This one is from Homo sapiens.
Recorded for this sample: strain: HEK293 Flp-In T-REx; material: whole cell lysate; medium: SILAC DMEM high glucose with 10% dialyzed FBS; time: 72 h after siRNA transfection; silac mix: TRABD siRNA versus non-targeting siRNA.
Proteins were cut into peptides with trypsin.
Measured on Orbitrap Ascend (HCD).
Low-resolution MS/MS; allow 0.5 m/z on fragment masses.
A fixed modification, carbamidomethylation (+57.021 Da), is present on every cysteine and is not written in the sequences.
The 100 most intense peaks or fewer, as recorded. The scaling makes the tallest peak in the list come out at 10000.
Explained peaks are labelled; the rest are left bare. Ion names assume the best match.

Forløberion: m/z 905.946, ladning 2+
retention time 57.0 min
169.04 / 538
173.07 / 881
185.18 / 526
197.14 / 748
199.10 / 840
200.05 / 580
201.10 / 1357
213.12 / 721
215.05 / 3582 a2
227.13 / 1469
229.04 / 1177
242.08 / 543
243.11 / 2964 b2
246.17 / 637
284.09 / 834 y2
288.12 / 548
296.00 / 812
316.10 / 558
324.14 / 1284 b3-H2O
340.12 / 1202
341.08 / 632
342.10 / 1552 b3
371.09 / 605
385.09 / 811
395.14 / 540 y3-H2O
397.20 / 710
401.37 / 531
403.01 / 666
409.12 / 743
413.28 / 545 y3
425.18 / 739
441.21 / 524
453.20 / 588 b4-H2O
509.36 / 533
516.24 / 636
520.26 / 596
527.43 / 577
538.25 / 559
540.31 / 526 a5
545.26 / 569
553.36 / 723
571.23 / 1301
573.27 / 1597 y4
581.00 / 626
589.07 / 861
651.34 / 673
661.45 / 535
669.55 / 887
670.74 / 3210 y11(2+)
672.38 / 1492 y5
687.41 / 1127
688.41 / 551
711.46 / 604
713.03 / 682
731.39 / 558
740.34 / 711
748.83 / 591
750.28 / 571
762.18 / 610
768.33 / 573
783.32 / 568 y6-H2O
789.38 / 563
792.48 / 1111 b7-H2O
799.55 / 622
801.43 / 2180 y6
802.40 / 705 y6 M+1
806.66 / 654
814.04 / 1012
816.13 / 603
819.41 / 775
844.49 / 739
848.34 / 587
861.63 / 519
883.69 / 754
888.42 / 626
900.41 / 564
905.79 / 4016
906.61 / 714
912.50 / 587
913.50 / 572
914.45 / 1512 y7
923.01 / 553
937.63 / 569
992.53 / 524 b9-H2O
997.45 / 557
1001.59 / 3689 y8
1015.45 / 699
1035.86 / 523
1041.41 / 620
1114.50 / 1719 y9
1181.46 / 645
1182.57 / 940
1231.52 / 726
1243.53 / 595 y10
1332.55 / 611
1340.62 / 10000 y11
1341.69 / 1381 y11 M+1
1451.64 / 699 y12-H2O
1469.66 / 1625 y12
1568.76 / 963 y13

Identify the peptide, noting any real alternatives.
EIVEPELSIEVCEEK[+8.0142] [confident]

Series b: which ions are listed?
b2 and b3.

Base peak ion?
You are looking at y11 at m/z 1340.62, which corresponds to the last 11 residues (PELSIEVCEEK), charge 1+.

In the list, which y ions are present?
y2, y3, y4, y5, y6, y7, y8, y9, y10, y11, y12 and y13.